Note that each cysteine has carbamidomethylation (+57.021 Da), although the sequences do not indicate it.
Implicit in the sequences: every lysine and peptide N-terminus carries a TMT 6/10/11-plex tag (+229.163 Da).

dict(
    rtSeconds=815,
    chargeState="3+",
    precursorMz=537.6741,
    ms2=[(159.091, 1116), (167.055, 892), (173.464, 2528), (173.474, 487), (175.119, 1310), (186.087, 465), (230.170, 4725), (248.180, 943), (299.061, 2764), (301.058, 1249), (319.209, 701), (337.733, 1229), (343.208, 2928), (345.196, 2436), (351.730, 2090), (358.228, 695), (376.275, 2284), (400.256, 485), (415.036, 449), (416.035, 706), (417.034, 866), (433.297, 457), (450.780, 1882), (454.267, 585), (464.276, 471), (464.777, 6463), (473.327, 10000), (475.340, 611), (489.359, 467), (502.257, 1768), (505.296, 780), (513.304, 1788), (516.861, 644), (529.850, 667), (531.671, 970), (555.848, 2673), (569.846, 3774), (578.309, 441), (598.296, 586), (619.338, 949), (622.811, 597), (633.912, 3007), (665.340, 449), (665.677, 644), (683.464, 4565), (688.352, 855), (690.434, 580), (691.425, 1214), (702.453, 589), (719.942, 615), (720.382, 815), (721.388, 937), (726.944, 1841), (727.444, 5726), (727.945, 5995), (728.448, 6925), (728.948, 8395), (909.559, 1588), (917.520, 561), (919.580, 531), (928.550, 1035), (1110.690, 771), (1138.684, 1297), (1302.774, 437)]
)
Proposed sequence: DKPEPLPK
Confidence in the match: 99%
Next best: none
Chemical formula: C66[13C]12H130N13[15N]3O19
Calculated monoisotopic mass: 1610.0012 Da
Precursor mass error: -0.4 ppm
Bond coverage: 7 of 7
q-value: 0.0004
Observed mass: 1610.000 Da
Order taken from the database: none
Ions assigned: cleaved tag 230.170, b(1)+ 345.196, b(2)++ 351.730, y(1)+ 376.275, b(3)++ 400.256, b(4)++ 464.777, y(2)+ 473.327, b(5)++ 513.304, p-H2O+++ 531.671, b(6)++ 569.846, y(7)++ 633.912, y(4)+ 683.464, b(2)+ 702.453, y(6)+ 909.559, b(4)+ 928.550, a(6)+ 1110.690, b(6)+ 1138.684

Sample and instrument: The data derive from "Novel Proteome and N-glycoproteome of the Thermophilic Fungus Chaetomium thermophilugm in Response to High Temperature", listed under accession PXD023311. The sample was sourced from Thermochaetoides thermophila. Conditions of this sample: strain: CGMCC 3.17990; material: mycelium; medium: CCM medium; time: 3 days growth; temperature: 30, 50 and 55 °C mixed in one TMT set; fraction: 2. Proteins were subjected to digestion with trypsin. The measurements used Q Exactive Plus as the mass spectrometer and HCD for fragmentation.